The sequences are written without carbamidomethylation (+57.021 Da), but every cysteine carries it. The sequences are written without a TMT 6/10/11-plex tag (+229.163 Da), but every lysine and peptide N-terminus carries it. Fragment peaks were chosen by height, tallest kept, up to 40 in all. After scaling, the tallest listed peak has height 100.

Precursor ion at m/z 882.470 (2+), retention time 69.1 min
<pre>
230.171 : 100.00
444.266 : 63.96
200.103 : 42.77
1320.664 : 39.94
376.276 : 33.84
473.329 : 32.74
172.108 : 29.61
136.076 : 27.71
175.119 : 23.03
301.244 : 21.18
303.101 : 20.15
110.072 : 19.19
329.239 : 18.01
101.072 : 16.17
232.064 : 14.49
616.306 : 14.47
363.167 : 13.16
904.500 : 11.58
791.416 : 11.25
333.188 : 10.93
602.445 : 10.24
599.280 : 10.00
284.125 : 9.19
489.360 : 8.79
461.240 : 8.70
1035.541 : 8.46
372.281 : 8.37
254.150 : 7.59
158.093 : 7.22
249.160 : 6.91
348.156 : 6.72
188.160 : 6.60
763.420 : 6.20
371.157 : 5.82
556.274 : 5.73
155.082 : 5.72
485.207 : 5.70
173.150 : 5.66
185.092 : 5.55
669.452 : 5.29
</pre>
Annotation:
- 175.119: y_1
- 333.188: y_3
- 616.306: y_6
- 1320.664: y_12
- 329.239: b_1
- 444.266: b_2
- 791.416: b_5
- 904.500: b_6
- 1035.541: b_7
- 158.093: y_1-NH3
- 599.280: y_6-NH3
- 301.244: a_1
- 763.420: a_5
- 284.125: int(PGE)
- 348.156: int(PSY)
- 371.157: int(PGES)
- 461.240: int(PSYL)
- 136.076: imm. Y
- 230.171: whole tag
Assignment: VDPSYLMLPGESAR [secure]
Intensity explained: 57%

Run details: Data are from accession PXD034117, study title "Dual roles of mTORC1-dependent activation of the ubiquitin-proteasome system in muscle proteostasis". organism=Mus musculus. Sample details: material: skeletal muscle. The sample was digested using trypsin. The instrument used was Q Exactive HF.